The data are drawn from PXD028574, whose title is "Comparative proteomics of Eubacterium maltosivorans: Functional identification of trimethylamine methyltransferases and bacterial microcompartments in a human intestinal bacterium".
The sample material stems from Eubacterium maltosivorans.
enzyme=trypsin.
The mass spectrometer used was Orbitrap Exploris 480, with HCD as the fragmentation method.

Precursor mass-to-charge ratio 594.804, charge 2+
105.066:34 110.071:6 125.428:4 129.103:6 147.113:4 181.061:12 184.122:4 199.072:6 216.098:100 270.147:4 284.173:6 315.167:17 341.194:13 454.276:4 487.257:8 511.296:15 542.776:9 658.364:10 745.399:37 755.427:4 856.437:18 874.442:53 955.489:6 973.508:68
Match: SQVESFGLGHK (prob. 99%)
Calculated mass: 1187.5935 Da; Precursor neutral mass: 1187.593 Da
Matched peaks: 147.113 = y1 +K, 284.173 = y2 +H, 341.194 = y3 +G, 454.276 = y4 +L, 511.296 = y5 +G, 658.364 = y6 +F, 745.399 = y7 +S, 874.442 = y8 +E, 973.508 = y9 +V, 487.257 = y9++, 216.098 = b2 +SQ, 315.167 = b3 +V, 129.103 = y1-H2O, 856.437 = y8-H2O, 955.489 = y9-H2O, 542.776 = y10-NH3++, 199.072 = b2-NH3, 110.071 = imm. H